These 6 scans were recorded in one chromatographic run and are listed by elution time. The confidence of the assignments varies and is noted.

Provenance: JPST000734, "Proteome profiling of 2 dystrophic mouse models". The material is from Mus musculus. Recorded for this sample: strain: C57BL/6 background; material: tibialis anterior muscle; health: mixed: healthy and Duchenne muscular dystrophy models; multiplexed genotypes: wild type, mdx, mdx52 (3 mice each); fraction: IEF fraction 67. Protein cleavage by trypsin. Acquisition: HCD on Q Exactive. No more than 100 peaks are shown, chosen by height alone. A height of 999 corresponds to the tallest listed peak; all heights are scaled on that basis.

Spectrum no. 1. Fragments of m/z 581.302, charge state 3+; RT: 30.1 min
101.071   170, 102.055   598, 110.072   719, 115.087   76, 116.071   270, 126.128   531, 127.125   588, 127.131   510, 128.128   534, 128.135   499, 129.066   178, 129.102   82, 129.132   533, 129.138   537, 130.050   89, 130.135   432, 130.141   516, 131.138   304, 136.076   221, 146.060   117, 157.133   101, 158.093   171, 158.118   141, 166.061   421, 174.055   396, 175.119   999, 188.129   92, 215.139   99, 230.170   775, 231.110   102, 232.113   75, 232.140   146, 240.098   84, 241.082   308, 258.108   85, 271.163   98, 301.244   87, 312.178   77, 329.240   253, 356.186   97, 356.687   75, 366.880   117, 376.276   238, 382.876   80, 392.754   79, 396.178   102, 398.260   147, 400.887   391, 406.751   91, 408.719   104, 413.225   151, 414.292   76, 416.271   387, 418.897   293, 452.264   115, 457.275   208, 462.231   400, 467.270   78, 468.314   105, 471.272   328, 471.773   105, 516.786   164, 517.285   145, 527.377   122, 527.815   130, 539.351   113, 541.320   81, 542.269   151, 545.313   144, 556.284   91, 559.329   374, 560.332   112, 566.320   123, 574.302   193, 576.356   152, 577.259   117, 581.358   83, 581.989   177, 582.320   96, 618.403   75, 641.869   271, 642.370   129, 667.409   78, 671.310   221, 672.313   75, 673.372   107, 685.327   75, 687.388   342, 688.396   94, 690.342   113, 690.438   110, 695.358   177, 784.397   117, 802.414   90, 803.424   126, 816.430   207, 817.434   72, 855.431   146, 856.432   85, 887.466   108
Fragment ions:
101.07	Imm-Q
102.06	Imm-E
110.07	Imm-H
126.13	reporter
127.13	reporter
127.13	reporter
128.13	reporter
128.14	reporter
129.13	reporter
129.14	reporter
130.14	reporter
130.14	reporter
131.14	reporter
158.09	y1-NH3
175.12	y1
230.17	tag ion
301.24	a1
312.18	y2
329.24	b1
398.26	b2-H2O
413.23	y3
416.27	b2
541.32	b3-H2O
542.27	y4
559.33	b3
560.33	b3 M+1
671.31	y5
672.31	y5 M+1
687.39	b4
688.40	b4 M+1
784.40	y6
816.43	b5
817.43	b5 M+1
855.43	y7
856.43	y7 M+1
887.47	b6
Ranked matches:
* (tmt)-VSE(me)QEAALEETHR [0.90]

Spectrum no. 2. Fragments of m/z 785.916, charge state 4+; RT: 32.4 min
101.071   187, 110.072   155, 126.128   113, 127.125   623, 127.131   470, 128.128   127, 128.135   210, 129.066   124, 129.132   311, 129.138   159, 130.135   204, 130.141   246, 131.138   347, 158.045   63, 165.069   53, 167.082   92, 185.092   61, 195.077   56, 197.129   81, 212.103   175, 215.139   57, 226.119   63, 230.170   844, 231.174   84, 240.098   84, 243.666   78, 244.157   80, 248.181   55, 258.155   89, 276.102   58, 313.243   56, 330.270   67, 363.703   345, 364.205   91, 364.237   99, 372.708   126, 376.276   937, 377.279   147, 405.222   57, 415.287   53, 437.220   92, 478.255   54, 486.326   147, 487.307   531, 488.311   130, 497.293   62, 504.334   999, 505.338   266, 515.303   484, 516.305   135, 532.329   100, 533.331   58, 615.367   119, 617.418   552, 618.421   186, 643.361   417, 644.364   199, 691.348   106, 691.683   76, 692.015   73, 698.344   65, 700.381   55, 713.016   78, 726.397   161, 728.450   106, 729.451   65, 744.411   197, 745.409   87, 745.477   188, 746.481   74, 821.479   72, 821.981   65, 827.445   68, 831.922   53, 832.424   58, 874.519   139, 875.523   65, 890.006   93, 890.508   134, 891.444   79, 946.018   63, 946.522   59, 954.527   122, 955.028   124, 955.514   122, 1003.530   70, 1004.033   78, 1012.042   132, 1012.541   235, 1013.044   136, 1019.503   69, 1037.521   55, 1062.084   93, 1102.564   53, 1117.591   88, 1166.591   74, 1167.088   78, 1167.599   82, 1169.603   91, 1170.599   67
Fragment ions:
101.07	Imm-Q
110.07	Imm-H
126.13	reporter
127.13	reporter
127.13	reporter
128.13	reporter
128.14	reporter
129.13	reporter
129.14	reporter
130.14	reporter
130.14	reporter
131.14	reporter
197.13	int. TL-H2O
215.14	int. TL
226.12	int. PQ
230.17	tag ion
231.17	tag ion M+1
244.16	y2-NH3++
258.16	b2++
276.10	int. M(ox)Q
363.70	b4-H2O++
364.21	b4-H2O++ M+1
372.71	b4++
376.28	y1
377.28	y1 M+1
437.22	b5-H2O++
486.33	y2-H2O
487.31	a2
488.31	a2 M+1
497.29	b2-H2O
504.33	y2
505.34	y2 M+1
515.30	b2
516.31	b2 M+1
615.37	a3
617.42	y3
618.42	y3 M+1
643.36	b3
644.36	b3 M+1
726.40	b4-H2O
728.45	y4-NH3
729.45	y4-NH3 M+1
744.41	b4
745.41	b4 M+1
745.48	y4
746.48	y4 M+1
821.48	y12++
821.98	y12++ M+1
827.45	b5-CH4SO
874.52	y5
875.52	y5 M+1
890.01	y13++
890.51	y13++ M+1
891.44	b5
946.02	y14-NH3++
946.52	y14-NH3++ M+1
954.53	y14++
955.03	y14++ M+1
1003.53	y15-NH3++
1004.03	y15-NH3++ M+1
1012.04	y15++
1012.54	y15++ M+1
1013.04	y15++ M+2
1019.50	b6
1169.60	b8-CH4SO
1170.60	b8-CH4SO M+1
Ranked matches:
* (tmt)-GK(succ)QTM(ox)QVDEHARPQTTLEQLQK(tmt) [0.90]

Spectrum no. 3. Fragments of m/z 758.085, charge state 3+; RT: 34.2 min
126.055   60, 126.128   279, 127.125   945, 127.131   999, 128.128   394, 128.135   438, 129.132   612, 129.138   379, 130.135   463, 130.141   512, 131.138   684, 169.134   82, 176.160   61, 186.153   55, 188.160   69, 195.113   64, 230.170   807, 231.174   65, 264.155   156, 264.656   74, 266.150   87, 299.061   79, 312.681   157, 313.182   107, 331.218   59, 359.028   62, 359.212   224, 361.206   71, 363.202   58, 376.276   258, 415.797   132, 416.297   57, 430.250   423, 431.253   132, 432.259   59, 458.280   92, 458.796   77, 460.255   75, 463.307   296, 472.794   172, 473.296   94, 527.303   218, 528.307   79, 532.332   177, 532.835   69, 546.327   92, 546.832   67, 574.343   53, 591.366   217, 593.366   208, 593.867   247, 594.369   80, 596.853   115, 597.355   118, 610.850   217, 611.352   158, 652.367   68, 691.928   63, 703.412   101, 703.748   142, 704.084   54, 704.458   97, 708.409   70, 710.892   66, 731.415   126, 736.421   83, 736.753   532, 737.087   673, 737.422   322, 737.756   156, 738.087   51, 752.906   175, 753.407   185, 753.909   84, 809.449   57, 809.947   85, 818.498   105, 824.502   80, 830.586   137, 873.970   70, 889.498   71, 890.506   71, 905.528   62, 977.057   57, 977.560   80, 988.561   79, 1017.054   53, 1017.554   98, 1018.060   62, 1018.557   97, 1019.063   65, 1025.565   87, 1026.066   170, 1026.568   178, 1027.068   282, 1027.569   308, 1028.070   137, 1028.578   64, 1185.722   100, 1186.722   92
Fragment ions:
126.13	reporter
127.13	reporter
127.13	reporter
128.13	reporter
128.14	reporter
129.13	reporter
129.14	reporter
130.14	reporter
130.14	reporter
131.14	reporter
230.17	tag ion
231.17	tag ion M+1
376.28	y1
458.28	b1
463.31	y2
472.79	b3++
473.30	b3++ M+1
546.33	b4++
546.83	b4++ M+1
574.34	y3-NH3
591.37	y3
610.85	b5++
611.35	b5++ M+1
704.46	y4
736.75	precursor-CH4SO+++
737.09	precursor-CH4SO+++ M+1
737.42	precursor-CH4SO+++ M+2
737.76	precursor-CH4SO+++ M+3
818.50	y5
905.53	y6
988.56	y7-CH4SO
Ranked matches:
* (tmt)-K(succ)K(tmt)EFEM(ox)SNLQSK(tmt) [0.90]

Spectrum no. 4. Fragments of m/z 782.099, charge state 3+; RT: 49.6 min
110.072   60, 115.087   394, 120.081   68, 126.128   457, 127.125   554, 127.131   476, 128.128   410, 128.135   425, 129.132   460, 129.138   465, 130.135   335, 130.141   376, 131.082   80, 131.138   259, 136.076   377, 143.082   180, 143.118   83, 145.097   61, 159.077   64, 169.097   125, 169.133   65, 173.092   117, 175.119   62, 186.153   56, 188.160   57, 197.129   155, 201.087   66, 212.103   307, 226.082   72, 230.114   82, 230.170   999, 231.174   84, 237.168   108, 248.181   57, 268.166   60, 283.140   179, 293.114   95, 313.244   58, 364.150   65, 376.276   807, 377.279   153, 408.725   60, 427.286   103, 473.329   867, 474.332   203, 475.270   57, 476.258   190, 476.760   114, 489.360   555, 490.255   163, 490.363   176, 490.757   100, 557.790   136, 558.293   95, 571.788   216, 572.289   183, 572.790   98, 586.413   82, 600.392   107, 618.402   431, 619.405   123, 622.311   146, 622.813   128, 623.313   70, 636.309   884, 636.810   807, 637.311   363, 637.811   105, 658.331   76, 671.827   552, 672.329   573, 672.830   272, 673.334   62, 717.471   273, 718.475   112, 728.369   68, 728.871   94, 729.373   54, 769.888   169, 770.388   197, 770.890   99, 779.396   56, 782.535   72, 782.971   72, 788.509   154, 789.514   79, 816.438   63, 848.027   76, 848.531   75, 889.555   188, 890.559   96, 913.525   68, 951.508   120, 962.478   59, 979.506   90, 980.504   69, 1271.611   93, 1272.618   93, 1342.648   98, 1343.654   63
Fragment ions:
126.13	reporter
127.13	reporter
127.13	reporter
128.13	reporter
128.14	reporter
129.13	reporter
129.14	reporter
130.14	reporter
130.14	reporter
131.14	reporter
136.08	Imm-Y
145.10	int. TA-CO
173.09	int. TA
201.09	int. E(me)G
230.17	tag ion
231.17	tag ion M+1
293.11	int. YE
364.15	int. E(me)GY
376.28	y1
377.28	y1 M+1
408.73	b5++
489.36	y2
490.26	b6++
490.36	y2 M+1
490.76	b6++ M+1
571.79	b7++
572.29	b7++ M+1
572.79	b7++ M+2
600.39	y3-H2O
618.40	y3
619.41	y3 M+1
636.31	b8++
636.81	b8++ M+1
637.31	b8++ M+2
637.81	b8++ M+3
671.83	b9++
672.33	b9++ M+1
672.83	b9++ M+2
673.33	b9++ M+3
717.47	y4
718.48	y4 M+1
728.37	b10++
728.87	b10++ M+1
729.37	b10++ M+2
769.89	b11-H2O++
770.39	b11-H2O++ M+1
770.89	b11-H2O++ M+2
788.51	y5
789.51	y5 M+1
816.44	b5
889.56	y6
890.56	y6 M+1
951.51	a6
962.48	b6-NH3
979.51	b6
980.50	b6 M+1
1271.61	b8
1272.62	b8 M+1
1342.65	b9
1343.65	b9 M+1
Ranked matches:
* (tmt)-RTEE(me)GYYEAITAVELK(tmt) [0.85]

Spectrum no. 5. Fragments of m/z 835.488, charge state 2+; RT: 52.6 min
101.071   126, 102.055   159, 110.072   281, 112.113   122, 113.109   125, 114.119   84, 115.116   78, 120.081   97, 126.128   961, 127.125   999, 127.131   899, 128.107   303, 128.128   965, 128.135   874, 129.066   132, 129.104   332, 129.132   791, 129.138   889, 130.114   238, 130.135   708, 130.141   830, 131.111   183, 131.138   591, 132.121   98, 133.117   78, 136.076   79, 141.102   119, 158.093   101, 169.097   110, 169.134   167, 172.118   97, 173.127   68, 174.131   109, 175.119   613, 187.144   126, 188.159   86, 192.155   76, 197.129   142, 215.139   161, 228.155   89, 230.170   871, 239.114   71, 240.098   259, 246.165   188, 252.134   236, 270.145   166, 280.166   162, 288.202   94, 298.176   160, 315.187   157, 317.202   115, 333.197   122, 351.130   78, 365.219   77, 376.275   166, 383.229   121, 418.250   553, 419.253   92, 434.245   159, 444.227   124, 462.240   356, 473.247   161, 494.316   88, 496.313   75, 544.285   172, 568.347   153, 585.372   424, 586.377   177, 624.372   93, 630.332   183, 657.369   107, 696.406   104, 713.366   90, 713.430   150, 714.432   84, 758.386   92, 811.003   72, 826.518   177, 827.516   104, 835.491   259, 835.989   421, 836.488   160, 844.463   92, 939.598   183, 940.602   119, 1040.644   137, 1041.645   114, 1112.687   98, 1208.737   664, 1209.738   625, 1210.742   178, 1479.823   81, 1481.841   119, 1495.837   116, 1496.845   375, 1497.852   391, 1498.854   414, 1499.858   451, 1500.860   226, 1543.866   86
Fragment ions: -
Ranked matches: unassigned

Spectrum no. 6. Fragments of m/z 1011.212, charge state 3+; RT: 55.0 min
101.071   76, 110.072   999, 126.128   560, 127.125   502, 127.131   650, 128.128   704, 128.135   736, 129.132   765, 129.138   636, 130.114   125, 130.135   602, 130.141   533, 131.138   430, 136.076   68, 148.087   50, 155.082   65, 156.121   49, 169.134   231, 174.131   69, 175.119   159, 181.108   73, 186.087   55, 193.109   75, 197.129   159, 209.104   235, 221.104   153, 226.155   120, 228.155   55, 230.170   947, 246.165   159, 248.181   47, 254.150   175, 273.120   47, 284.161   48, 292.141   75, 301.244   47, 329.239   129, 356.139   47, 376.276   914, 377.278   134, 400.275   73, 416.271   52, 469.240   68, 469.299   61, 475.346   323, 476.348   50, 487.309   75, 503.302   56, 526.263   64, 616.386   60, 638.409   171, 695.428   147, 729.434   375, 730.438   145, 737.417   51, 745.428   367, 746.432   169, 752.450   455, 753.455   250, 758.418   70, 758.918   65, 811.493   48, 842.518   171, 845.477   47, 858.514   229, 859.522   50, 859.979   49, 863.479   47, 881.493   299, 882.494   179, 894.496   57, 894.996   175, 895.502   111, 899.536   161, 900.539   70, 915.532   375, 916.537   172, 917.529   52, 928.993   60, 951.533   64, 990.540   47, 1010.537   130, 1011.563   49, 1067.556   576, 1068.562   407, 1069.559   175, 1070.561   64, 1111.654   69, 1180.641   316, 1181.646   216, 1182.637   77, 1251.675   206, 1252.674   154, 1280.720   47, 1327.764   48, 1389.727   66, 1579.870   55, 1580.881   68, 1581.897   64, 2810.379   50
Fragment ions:
101.07	Imm-Q
110.07	Imm-H
126.13	reporter
127.13	reporter
127.13	reporter
128.13	reporter
128.14	reporter
129.13	reporter
129.14	reporter
130.14	reporter
130.14	reporter
131.14	reporter
136.08	Imm-Y
181.11	int. HA-CO
186.09	int. GQ
209.10	int. HA
230.17	tag ion
273.12	int. SGQ
284.16	int. IGP(ox)
301.24	a1
329.24	b1
356.14	int. M(ox)HA
376.28	y1
377.28	y1 M+1
400.28	b2
469.30	b3-H2O
475.35	y2
476.35	y2 M+1
487.31	b3
638.41	y3
695.43	y4
729.43	b5
730.44	b5 M+1
752.45	y5
753.46	y5 M+1
842.52	b6
863.48	y6-H2O
881.49	y6
882.49	y6 M+1
899.54	b7
900.54	b7 M+1
1067.56	y8
1068.56	y8 M+1
1069.56	y8 M+2
1070.56	y8 M+3
1111.65	b9
1180.64	y9
1181.65	y9 M+1
1251.68	y10
1252.67	y10 M+1
Ranked matches:
* (tmt)-VASIEIGP(ox)VSGQIM(ox)HAIGEEGGYVK(tmt) [0.50]
* (tmt)-VASIEIGP(ox)VSGQIMH(ox)AIGEEGGYVK(tmt) [0.05]
Same sequence; the site is what is uncertain.